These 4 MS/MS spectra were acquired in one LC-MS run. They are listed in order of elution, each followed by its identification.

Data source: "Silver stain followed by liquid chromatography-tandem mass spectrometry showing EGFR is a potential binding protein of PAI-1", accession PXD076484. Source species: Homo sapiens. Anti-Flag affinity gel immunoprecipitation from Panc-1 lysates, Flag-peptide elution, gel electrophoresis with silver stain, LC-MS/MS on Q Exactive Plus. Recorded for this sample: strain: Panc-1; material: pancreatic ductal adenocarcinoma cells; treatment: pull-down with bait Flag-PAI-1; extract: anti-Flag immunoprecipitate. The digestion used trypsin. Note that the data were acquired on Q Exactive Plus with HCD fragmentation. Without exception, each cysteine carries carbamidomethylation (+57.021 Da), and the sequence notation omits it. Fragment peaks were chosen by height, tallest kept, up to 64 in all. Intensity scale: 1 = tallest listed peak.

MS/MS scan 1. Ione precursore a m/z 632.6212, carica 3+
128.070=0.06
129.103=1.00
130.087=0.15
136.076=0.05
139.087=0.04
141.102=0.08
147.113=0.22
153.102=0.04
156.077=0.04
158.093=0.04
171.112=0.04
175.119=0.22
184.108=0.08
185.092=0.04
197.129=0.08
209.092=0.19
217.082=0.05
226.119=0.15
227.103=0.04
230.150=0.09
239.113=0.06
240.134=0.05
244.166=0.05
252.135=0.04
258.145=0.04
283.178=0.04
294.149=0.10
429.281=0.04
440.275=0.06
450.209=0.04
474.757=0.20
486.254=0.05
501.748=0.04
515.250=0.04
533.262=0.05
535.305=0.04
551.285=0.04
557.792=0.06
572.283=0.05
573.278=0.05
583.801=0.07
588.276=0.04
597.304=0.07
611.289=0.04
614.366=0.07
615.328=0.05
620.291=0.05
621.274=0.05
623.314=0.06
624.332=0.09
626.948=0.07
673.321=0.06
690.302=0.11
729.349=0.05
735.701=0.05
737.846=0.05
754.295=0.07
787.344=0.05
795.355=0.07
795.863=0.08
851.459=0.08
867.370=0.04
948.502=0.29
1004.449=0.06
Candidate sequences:
1. NKDEKYNHIDESEM[Oxidation]K (probable, 90%)
Precursor mass error: +2.7 ppm; Explained intensity: 40%; Source protein: Heat shock protein 105 kDa (HSPH1, Q92598); Residues: 735-749; Species: Homo sapiens
Ion assignments: y(1)-H2O (129.103) | y(1)-NH3 (130.087) | Imm-Y (136.076) | y(1) (147.113) | b(2)-NH3 (226.119) | y(2)-CH4SO (230.150) | y(2) (294.149) | b(8)++ (515.250) | b(5)-H2O (597.304) | parent-CH4SO+++ (611.289) | b(10)-H2O++ (620.291) | parent-NH3+++ (626.948) | y(6) (754.295) | y(7) (867.370) | y(8) (1004.449)

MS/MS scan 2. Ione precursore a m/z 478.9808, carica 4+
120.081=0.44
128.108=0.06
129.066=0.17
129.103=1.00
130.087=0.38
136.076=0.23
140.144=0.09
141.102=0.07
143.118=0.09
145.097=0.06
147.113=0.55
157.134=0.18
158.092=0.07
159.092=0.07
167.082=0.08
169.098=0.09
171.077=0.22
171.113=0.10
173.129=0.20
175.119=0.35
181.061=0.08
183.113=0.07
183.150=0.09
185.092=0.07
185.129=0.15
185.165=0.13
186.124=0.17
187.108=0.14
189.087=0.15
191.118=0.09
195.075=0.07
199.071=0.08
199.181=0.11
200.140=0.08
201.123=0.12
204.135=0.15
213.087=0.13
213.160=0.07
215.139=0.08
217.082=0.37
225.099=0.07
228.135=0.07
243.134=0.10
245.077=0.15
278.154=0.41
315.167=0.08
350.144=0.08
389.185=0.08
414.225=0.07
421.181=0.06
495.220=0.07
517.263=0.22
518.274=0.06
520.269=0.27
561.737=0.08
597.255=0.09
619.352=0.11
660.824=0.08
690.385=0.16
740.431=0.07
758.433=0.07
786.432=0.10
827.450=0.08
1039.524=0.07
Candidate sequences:
1. TDEEGKDVPDHAVLEMK (probable, 90%)
Precursor mass error: +3.0 ppm; Explained intensity: 42%; Source protein: Heterogeneous nuclear ribonucleoprotein U-like protein 1 (HNRNPUL1, Q9BUJ2); Residues: 546-562; Species: Homo sapiens
Ion assignments: y(1)-H2O (129.103) | y(1)-NH3 (130.087) | y(1) (147.113) | a(2) (189.087) | b(2)-H2O (199.071) | b(2) (217.082) | y(2) (278.154) | int. EGK (315.167) | int. PDH (350.144) | y(3)-H2O (389.185) | y(7)++ (414.225) | int. PDHA (421.181) | y(9)++ (520.269) | y(5) (619.352) | y(6) (690.385) | y(7) (827.450) | y(9) (1039.524)

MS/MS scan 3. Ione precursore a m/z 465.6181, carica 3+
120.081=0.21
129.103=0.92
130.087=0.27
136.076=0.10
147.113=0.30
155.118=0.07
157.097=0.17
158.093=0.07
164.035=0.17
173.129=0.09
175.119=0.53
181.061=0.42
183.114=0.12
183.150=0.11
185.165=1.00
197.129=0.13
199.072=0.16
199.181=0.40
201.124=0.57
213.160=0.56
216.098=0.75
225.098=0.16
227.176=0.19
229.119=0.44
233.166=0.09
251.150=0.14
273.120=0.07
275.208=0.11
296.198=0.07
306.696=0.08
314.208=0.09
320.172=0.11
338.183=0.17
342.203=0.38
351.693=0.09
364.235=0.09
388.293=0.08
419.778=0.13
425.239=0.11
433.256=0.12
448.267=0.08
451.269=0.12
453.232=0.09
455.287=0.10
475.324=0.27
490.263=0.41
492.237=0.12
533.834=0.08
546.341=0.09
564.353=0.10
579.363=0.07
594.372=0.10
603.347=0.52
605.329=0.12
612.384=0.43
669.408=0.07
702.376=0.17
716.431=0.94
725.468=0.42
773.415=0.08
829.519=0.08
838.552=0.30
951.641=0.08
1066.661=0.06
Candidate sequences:
1. SQLDIIIHSLKK (confident, 99%)
Precursor mass error: +2.3 ppm; Explained intensity: 37%; Source protein: X-ray repair cross-complementing protein 5 (XRCC5, P13010); Residues: 145-156; Species: Homo sapiens
Ion assignments: y(1)-H2O (129.103) | y(1)-NH3 (130.087) | y(1) (147.113) | b(2)-NH3 (199.072) | b(2) (216.098) | y(2) (275.208) | y(5)++ (306.696) | int. IHS-H2O (320.172) | int. IHS (338.183) | int. LDI (342.203) | int. IIH (364.235) | y(3) (388.293) | y(7)++ (419.778) | int. IIHS (451.269) | int. LDII (455.287) | y(4) (475.324) | y(9)++ (533.834) | y(5)-H2O (594.372) | y(5) (612.384) | y(6) (725.468) | y(7) (838.552) | y(8) (951.641) | y(9) (1066.661)
Probable co-eluting peptide: VIILSLDR [z=2] - y(1) (175.119) | b(2) (213.160) | y(4) (490.263) | y(5) (603.347) | y(6) (716.431) | y(7) (829.519)

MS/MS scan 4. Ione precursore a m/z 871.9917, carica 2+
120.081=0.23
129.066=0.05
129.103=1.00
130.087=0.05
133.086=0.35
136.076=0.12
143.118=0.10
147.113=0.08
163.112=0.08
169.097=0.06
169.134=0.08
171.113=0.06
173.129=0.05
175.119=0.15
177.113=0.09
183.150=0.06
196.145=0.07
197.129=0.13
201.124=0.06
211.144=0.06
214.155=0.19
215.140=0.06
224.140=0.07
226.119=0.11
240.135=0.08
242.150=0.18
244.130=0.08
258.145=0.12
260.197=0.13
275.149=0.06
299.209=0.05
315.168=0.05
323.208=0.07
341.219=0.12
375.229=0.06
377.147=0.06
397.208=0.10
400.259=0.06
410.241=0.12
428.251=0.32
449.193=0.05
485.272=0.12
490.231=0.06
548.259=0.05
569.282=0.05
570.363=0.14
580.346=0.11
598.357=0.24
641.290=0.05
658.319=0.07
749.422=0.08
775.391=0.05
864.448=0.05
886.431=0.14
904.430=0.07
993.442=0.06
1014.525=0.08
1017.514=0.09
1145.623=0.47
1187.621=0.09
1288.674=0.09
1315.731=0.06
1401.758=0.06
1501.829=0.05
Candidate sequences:
1. GLKEGIPALDNFLDKL (confident, 99%)
Precursor mass error: +4.2 ppm; Explained intensity: 37%; Source protein: Elongation factor 2 (EEF2, P13639); Residues: 843-858; Species: Homo sapiens
Ion assignments: Imm-F (120.081) | a(2) (143.118) | b(2) (171.113) | y(2) (260.197) | b(3) (299.209) | int. KEG (315.168) | y(3) (375.229) | int. DNF (377.147) | int. EGIP (397.208) | a(4) (400.259) | b(4)-H2O (410.241) | b(4) (428.251) | b(5) (485.272) | int. LDNF (490.231) | a(6) (570.363) | b(6)-H2O (580.346) | b(6) (598.357) | int. PALDNF (658.319) | y(6) (749.422) | y(7) (864.448) | y(10) (1145.623) | y(12) (1315.731)